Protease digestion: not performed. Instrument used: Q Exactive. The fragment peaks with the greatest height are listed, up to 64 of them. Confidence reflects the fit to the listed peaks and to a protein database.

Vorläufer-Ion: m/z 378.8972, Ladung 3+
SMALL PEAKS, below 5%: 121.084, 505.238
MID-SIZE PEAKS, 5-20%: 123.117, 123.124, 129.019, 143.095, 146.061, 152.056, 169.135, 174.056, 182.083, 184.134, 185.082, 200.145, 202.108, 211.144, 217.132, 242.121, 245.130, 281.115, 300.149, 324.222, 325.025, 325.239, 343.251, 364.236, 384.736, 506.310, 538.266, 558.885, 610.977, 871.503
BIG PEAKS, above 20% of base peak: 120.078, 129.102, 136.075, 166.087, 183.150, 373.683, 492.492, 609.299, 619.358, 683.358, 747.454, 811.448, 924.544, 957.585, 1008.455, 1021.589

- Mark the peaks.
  {"120.078": "Imm-F", "166.087": "y1", "183.150": "a2", "211.144": "b2", "324.222": "b3", "619.358": "y5-64", "683.358": "y5", "747.454": "y6-64", "811.448": "y6", "924.544": "y7", "957.585": "y8-64", "1021.589": "y8"}

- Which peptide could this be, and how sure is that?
  LPIKM(ox)RITF
Confidence: 99%

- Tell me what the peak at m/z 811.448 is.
  That's y6 at m/z 811.448, in other words the last 6 residues (KMRITF), charge 1+.

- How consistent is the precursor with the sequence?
  The theoretical m/z is 378.8950, which gives an error of +5.9 ppm.

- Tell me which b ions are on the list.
  b2 and b3.

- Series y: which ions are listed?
  y1, y5, y6, y7 and y8.